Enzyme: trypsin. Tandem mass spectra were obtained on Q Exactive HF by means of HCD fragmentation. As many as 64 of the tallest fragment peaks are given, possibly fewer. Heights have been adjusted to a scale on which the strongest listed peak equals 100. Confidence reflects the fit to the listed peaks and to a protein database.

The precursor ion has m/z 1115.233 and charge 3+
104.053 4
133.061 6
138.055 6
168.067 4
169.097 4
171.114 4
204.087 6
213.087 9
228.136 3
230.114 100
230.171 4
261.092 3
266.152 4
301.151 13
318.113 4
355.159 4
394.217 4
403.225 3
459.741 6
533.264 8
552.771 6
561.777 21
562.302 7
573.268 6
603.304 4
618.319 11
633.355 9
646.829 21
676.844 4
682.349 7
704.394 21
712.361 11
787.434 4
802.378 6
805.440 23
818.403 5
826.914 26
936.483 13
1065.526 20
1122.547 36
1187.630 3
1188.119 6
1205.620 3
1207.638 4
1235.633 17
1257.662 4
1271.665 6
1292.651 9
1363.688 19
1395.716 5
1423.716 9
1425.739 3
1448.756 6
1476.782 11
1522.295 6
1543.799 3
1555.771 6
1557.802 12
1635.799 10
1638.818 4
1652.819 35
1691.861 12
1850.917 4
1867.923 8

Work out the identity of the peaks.
133.061  y1
230.114  y2
301.151  y3
802.378  y8
1555.771  y15
1652.819  y16
826.914  y16 2+
1867.923  y19
633.355  b4
704.394  b5
805.440  b6
936.483  b7
1065.526  b8
1122.547  b9
1235.633  b10
1292.651  b11
1363.688  b12
1476.782  b13
1691.861  b16
1187.630  b22 2+
1271.665  b24 2+
1448.756  b28 2+
1522.295  b29 2+
1557.802  b30 2+
213.087  y2-NH3
1635.799  y16-NH3
818.403  y16-NH3 2+
787.434  b6-H2O
1207.638  a10
169.097  int(PA)
171.114  int(GI)
228.136  int(GIG)
261.092  int(ME)
266.152  int(PPA)
318.113  int(MEG)
355.159  int(PGAE)
573.268  int(PGAEFA)
104.053  immonium M
230.171  intact tag

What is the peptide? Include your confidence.
[TMT6plex]-FGQAATMEGIGAIGGTPPAFNRPAPGAEFAPN [very strong]

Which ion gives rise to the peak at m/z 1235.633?
The signal at m/z 1235.633 is annotated b10: the first 10 residues (FGQAATMEGI), charge 1+.

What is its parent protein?
Non-POU domain-containing octamer-binding protein (Nono, Q5FVM4), residues 440 to 471 (shared; other genes: 1).

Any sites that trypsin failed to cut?
None were missed.